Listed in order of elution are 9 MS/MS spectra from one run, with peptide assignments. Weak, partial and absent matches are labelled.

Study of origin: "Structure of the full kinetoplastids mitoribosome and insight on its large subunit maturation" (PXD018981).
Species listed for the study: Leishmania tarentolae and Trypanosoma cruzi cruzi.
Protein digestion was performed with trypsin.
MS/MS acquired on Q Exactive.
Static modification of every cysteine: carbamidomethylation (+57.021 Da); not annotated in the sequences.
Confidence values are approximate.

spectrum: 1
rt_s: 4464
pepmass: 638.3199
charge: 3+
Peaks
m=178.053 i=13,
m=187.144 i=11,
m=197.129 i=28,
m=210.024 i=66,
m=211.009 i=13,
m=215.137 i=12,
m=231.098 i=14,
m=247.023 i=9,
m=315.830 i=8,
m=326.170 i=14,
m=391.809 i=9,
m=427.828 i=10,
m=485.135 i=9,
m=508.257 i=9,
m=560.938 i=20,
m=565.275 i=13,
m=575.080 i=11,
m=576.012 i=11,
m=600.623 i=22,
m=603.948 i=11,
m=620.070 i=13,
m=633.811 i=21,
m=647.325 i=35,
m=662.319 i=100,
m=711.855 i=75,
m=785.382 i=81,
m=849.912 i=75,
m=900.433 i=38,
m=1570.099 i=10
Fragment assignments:
647.325,y5
508.257,y8^2
565.275,y9^2
711.855,y12^2
785.382,y13^2
849.912,y14^2
900.433,y15^2
600.623,y15^3
215.137,b2
633.811,b11^2
662.319,b12^2
197.129,b2-H2O
326.170,b3-H2O
187.144,a2
231.098,int(TE)
Potential peptides:
1. LTEFVGHNPRN[+0.9840]GTQWR (prob. 98%)
Calculated mass: 1911.9340 Da
Explained intensity: 72%

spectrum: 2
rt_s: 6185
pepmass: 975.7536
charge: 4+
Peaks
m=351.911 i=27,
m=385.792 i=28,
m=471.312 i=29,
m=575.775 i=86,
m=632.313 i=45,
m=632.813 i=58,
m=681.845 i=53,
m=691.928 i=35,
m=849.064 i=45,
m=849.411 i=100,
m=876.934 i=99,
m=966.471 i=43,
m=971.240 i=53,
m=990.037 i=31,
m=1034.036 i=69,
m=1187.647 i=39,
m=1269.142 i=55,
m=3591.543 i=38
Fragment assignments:
966.471,y10
876.934,y17^2
990.037,y19^2
575.775,b10^2
632.313,b11^2
681.845,b12^2
632.813,b11^2 isotope
Potential peptides:
1. RYAAEHHVADIVVENQSLLPSTQVHHSTSTSGSALR picked at isotope +2 (prob. 50%)
2. RYAAEHHVADIVVEN[+0.9840]QSLLPSTQVHHSTSTSGSALR picked at isotope +1 (prob. 5%)
The 1 Da shift has two readings: isotope or deamidation.

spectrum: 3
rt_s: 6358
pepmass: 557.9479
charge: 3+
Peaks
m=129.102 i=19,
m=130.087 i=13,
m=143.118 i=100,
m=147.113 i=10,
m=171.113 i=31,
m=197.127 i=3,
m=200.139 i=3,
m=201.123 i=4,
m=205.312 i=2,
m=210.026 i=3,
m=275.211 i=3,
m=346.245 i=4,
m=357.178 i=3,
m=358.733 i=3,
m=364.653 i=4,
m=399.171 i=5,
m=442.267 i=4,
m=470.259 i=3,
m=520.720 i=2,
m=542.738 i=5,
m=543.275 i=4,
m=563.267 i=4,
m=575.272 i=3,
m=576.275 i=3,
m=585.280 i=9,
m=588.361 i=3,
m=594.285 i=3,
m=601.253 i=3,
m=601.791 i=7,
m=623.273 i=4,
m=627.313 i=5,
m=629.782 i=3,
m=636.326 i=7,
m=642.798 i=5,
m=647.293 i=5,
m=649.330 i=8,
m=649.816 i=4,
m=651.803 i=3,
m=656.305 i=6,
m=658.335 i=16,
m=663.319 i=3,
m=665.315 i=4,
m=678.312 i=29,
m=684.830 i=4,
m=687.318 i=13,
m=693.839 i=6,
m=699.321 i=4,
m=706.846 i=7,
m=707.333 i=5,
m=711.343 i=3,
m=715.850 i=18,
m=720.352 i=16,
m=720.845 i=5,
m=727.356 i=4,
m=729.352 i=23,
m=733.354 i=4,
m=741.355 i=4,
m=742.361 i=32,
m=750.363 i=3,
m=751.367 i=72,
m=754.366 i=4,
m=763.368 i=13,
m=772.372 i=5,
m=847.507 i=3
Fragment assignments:
147.113,y1
275.211,y2
346.245,y3
358.733,y6^2
847.507,y7
601.791,y10^2
715.850,y12^2
751.367,y13^2
171.113,b2
357.178,b4
470.259,b5
658.335,b7
542.738,b10^2
699.321,b13^2
763.368,b14^2
129.102,y1-H2O
130.087,y1-NH3
649.330,y11-H2O^2
649.816,y11-NH3^2
706.846,y12-H2O^2
707.333,y12-NH3^2
742.361,y13-H2O^2
754.366,b14-H2O^2
143.118,a2
442.267,a5
200.139,int(AK)
201.123,int(IS)
Potential peptides:
1. GLADISTEMKELAKK, carrying a calcium ion in place of two protons (+37.947 Da) at an undetermined site (prob. 90%)

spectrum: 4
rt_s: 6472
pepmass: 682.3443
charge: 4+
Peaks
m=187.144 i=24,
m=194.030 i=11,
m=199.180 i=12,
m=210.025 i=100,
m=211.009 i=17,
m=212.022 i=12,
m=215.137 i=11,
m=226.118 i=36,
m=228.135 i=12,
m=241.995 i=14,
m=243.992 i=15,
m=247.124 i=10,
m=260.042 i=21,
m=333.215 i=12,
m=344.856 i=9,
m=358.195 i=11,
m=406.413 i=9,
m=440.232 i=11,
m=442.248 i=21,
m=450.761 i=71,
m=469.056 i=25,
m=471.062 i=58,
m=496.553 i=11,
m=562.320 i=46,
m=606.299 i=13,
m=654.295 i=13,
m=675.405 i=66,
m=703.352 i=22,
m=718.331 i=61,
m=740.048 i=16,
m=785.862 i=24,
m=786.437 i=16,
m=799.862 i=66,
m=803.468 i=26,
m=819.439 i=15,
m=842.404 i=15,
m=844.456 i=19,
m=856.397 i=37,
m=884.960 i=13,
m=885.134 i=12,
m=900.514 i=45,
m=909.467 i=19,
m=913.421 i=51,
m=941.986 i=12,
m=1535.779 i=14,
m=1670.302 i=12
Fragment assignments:
333.215,y3
562.320,y5
675.405,y6
803.468,y7
900.514,y8
450.761,y8^2
654.295,b10^2
718.331,b11^2
799.862,b12^2
856.397,b13^2
913.421,b14^2
786.437,y7-NH3
442.248,y8-NH3^2
187.144,int(IT-CO)
215.137,int(IT)
226.118,int(PQ)
228.135,int(LN)
Potential peptides:
1. TTQHKWSHWDQYLNPQITQSVK picked at isotope +1 (prob. 90%)
Calculated mass: 2724.3408 Da
Explained intensity: 53%

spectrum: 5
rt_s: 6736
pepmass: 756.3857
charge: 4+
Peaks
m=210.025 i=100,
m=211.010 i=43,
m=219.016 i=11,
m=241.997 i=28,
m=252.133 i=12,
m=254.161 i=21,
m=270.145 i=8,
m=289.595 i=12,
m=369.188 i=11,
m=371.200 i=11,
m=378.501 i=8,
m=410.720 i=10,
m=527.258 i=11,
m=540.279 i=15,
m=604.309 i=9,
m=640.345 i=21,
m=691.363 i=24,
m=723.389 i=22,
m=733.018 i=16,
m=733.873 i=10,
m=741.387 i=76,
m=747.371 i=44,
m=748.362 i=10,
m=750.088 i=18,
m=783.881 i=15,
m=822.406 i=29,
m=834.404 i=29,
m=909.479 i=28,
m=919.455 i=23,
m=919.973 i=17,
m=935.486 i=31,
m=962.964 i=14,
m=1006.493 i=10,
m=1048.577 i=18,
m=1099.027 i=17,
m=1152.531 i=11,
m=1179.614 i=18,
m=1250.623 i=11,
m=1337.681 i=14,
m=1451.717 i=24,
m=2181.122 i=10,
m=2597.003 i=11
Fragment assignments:
691.363,y6
822.406,y7
935.486,y8
1048.577,y9
1179.614,y10
1337.681,y12
1451.717,y14
783.881,y15^2
834.404,y16^2
919.455,y18^2
962.964,y19^2
1006.493,y20^2
254.161,b2
369.188,b3
527.258,b5
640.345,b6
741.387,b7
371.200,b7^2
909.479,b9
723.389,b7-H2O
410.720,b8-H2O^2
540.279,b11-H2O^2
252.133,int(TPA-H2O)
270.145,int(TPA)
Potential peptides:
1. RPN[+0.9840]GTITPATSSGLTDGGSAMLLMSEEKAK picked at isotope +1 (prob. 90%)
Calculated mass: 3020.4795 Da
Explained intensity: 56%

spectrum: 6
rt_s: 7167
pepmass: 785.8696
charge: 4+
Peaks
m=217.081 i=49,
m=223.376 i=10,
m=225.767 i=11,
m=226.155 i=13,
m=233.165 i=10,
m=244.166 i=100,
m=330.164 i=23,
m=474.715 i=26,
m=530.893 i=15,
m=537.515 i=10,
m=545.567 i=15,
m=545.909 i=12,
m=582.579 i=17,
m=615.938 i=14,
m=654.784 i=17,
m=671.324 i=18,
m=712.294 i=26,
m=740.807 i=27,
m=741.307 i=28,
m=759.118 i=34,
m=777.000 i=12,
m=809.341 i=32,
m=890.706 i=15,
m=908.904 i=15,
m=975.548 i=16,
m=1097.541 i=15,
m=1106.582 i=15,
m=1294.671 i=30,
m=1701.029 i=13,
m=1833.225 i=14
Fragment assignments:
244.166,y2
975.548,y8
1106.582,y9
1294.671,y11
474.715,b9^2
654.784,b13^2
712.294,b14^2
740.807,b15^2
809.341,b16^2
582.579,b17^3
226.155,y2-H2O
217.081,int(TD)
741.307,b15^2 isotope
Potential peptides:
1. GGDRGFRSDGSTDN[+0.9840]GHQVTSMYLNDLLPK picked at isotope +2 (prob. 90%)
Calculated mass: 3137.4472 Da
Explained intensity: 61%

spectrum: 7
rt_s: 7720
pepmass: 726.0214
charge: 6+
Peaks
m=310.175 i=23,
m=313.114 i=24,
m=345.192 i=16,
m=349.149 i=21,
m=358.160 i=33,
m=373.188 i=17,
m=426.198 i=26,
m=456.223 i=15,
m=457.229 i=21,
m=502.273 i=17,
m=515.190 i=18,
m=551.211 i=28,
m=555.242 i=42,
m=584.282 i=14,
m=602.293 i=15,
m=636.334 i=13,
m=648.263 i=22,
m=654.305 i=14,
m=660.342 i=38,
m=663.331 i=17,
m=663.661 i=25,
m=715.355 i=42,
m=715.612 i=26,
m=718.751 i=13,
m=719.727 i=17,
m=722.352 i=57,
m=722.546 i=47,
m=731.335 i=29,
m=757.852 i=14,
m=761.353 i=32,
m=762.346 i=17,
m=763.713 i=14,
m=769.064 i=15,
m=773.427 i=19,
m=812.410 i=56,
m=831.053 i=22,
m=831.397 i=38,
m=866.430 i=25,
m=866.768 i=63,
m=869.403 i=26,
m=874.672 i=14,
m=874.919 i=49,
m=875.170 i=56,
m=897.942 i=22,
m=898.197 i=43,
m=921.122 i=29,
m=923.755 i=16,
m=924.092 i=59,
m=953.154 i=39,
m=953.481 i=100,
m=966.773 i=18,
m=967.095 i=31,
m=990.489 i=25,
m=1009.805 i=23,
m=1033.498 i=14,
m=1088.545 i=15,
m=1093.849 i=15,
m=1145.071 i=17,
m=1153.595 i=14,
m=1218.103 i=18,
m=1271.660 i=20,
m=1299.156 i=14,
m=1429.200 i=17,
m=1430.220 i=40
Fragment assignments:
310.175,y2
769.064,y18^3
1299.156,y20^2
866.430,y20^3
1429.200,y22^2
953.154,y22^3
349.149,b3
551.211,b5
648.263,b6
761.353,b7
866.768,y20^3 isotope
953.481,y22^3 isotope
Potential peptides:
1. SNFSDPLPAGFTQEPYYEEEIEAHRLHHRPDVYIYK picked at isotope +3 (prob. 60%)

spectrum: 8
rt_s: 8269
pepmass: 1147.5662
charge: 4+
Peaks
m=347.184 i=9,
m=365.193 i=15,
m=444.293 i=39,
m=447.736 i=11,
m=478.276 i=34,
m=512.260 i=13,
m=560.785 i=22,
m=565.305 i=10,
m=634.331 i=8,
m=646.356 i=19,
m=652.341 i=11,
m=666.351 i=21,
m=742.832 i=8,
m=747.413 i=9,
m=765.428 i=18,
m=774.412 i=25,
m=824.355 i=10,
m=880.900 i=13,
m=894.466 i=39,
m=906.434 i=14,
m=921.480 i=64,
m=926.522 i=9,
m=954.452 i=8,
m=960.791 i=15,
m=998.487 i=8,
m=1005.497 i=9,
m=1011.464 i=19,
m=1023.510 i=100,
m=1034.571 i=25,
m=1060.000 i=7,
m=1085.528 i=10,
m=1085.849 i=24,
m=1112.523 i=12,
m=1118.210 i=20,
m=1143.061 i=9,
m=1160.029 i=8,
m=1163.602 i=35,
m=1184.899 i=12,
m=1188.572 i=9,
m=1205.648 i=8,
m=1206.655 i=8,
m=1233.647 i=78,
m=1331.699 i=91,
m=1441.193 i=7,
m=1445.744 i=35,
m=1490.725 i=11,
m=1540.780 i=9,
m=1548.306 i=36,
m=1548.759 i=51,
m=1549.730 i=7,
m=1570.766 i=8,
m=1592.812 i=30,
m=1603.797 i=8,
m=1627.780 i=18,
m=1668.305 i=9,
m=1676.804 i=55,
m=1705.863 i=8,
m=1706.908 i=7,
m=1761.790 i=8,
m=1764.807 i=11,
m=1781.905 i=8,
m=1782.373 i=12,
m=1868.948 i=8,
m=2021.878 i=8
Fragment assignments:
444.293,y4
646.356,y6
774.412,y7
921.480,y8
1034.571,y9
1163.602,y10
1331.699,y12
666.351,y12^2
1445.744,y13
1592.812,y14
1868.948,y16
1085.849,y28^3
1676.804,y29^2
1118.210,y29^3
365.193,b3
478.276,b4
565.305,b5
652.341,b6
765.428,b7
894.466,b8
447.736,b8^2
1023.510,b9
512.260,b9^2
560.785,b10^2
1233.647,b11
1490.725,b13
906.434,b24^3
960.791,b25^3
998.487,b26^3
1570.766,b27^2
1627.780,b28^2
1085.528,b28^3
1668.305,y29-NH3^2
347.184,b3-H2O
634.331,b6-H2O
747.413,b7-H2O
1005.497,b9-H2O
1143.061,b21-NH3^2
1205.648,a11
1206.655,a11 isotope
Potential peptides:
1. HNLISSLEEPLPCPAEADKSLYHDYLFNPAEIFQSDGLVR picked at isotope +2 (prob. 99%)
Calculated mass: 4584.2271 Da
Explained intensity: 77%
Source protein: Uncharacterized protein (C3747_24g327, A0A2V2X812)

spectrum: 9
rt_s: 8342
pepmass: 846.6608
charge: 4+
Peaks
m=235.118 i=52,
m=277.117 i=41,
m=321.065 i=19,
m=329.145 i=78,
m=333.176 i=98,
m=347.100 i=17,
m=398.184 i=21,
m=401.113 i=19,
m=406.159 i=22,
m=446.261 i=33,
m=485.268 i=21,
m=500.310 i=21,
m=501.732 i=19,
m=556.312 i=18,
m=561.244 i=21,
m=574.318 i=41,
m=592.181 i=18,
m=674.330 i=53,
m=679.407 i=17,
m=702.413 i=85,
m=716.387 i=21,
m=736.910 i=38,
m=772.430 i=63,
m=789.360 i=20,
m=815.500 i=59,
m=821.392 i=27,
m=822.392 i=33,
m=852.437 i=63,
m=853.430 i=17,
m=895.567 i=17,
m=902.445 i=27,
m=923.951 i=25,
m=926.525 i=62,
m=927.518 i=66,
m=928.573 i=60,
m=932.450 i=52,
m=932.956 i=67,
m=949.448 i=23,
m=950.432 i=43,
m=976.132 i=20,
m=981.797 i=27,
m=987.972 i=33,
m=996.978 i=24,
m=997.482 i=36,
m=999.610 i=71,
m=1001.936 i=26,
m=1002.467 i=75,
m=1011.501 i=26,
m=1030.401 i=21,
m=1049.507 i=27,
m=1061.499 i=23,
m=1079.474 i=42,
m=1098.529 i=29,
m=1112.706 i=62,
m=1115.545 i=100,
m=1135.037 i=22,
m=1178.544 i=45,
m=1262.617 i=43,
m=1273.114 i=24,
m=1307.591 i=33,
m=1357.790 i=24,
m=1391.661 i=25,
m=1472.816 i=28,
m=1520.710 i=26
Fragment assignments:
333.176,y3
446.261,y4
574.318,y5
702.413,y6
815.500,y7
928.573,y8
999.610,y9
500.310,y9^2
1112.706,y10
1357.790,y12
679.407,y12^2
1472.816,y13
736.910,y13^2
772.430,y14^2
852.437,y15^2
932.450,y16^2
996.978,y17^2
1061.499,y18^2
1135.037,y19^2
1273.114,y21^2
329.145,b3
1002.467,b8
501.732,b8^2
1115.545,b9
1262.617,b10
1391.661,b11
1520.710,b12
923.951,y16-NH3^2
987.972,y17-H2O^2
821.392,b7-H2O
1098.529,b9-NH3
235.118,int(PH)
277.117,int(FE)
347.100,int(CAD)
398.184,int(PHY)
406.159,int(FEE)
485.268,int(KQLN[+0.9840])
561.244,int(PHYY)
674.330,int(PHYYL)
932.956,y16^2 isotope
997.482,y17^2 isotope
Potential peptides:
1. NVDIPHYYLFEECCADNMLALIKQLN[+0.9840]AK (prob. 95%)
Calculated mass: 3382.6036 Da
Explained intensity: 72%